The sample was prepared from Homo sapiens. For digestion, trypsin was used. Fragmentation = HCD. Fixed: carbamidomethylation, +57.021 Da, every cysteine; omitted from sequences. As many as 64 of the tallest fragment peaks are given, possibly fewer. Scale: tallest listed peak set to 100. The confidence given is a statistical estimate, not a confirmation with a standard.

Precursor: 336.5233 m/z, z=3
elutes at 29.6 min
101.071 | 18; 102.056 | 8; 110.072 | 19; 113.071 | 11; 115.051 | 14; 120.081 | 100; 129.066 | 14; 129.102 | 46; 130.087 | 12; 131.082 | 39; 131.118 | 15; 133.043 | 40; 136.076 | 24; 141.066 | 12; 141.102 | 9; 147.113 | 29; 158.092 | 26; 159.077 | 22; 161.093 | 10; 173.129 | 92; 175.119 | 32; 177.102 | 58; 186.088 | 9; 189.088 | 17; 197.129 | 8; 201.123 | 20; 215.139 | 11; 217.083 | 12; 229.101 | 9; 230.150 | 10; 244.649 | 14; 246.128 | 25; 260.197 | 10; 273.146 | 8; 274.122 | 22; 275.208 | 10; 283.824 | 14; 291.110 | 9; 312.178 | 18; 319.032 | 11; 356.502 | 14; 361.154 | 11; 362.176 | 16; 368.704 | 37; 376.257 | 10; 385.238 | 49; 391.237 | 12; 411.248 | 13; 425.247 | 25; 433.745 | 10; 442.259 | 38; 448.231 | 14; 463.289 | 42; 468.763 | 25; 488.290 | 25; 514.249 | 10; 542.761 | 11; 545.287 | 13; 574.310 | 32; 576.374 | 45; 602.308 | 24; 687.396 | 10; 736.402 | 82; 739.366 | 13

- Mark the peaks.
  129.102: y1-H2O | 130.087: y1-NH3 | 131.082: a2 | 133.043: immonium C(cam) | 141.066: b2-H2O | 147.113: y1 | 159.077: b2 | 275.208: y2 | 361.154: int(SLC) | 368.704: y6^2+ | 376.257: y3 | 425.247: y7^2+ | 463.289: y4 | 468.763: y8^2+ | 576.374: y5 | 736.402: y6

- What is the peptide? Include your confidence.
  ASLCISTKK - very high, 99%